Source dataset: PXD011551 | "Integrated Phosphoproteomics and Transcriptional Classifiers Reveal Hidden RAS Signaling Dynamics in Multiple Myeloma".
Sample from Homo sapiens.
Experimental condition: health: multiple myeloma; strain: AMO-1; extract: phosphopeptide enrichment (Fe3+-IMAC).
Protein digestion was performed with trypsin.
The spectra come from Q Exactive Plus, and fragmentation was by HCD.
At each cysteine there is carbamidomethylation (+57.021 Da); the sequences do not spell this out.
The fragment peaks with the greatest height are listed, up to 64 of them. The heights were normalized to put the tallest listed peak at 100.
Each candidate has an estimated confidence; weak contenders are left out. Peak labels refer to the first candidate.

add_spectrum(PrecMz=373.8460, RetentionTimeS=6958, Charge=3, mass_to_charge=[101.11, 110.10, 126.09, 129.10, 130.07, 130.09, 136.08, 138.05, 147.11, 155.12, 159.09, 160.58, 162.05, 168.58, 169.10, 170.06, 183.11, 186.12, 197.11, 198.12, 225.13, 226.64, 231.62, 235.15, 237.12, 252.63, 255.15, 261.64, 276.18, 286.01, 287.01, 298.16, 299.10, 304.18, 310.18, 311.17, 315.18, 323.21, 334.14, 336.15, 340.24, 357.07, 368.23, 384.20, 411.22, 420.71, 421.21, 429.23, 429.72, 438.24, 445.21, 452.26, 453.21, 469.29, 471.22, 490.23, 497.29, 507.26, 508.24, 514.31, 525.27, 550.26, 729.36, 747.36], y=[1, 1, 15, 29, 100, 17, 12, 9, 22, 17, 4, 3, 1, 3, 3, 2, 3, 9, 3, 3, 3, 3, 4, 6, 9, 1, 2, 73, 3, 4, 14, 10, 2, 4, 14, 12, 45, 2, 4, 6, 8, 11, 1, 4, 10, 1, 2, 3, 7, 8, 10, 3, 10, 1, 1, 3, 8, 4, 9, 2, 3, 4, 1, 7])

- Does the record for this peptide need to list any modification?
  Yes. To be listed: phosphorylation on S3.

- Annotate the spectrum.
  y(1) 147.11; y(2) 310.18; y(3) 411.22; y(4) 525.27; b(2) 315.18; y(1)-18 129.10; y(1)-17 130.09; y(3)-18(2+) 197.11; y(4)-18 507.26; y(4)-17 508.24; b(2)-17 298.16; b(3)-98 384.20; b(4)-98 497.29; a(1) 101.11; Imm-Y 136.08; Imm-W 159.09

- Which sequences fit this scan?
  KWS(ph)LNTYK - 98%

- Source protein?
  Arfaptin-1 (ARFIP1, P53367), residues 130 to 137.

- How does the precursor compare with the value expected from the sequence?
  Expected m/z 373.8460; deviation 0.0 ppm.